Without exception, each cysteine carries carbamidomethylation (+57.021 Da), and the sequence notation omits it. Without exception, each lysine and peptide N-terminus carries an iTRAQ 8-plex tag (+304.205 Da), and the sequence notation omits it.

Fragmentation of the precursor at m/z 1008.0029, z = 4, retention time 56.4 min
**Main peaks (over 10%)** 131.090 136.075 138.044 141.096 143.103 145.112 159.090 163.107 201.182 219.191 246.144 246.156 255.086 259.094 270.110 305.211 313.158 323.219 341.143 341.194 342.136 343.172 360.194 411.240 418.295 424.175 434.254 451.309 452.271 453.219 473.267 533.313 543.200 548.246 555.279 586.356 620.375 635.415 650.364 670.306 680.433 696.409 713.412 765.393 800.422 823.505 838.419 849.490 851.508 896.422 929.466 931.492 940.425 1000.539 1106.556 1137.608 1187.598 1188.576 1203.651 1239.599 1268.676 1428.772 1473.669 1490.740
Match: FPAAASPGDASDVPDSAALDPSIVAYDDLMDQYLAR
Posterior probability: 60%
Measured neutral mass: 4027.982 Da
Matched peaks:
m/z 246.156: y2
m/z 650.364: y5
m/z 765.393: y6
m/z 896.422: y7
m/z 1473.669: y12
m/z 620.375: b3
m/z 849.490: b6
m/z 1490.740: b13
m/z 136.075: Y immonium
m/z 305.211: whole tag

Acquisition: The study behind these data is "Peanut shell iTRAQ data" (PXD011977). Organism: Arachis hypogaea. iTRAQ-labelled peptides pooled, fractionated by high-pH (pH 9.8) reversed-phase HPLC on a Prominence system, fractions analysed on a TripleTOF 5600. Sample details: run type: fraction series; material: shell; extract: high-pH reversed-phase peptide fraction; itraq channels: mixed treatment conditions. Cleavage enzyme: trypsin. Instrument used: TripleTOF 5600.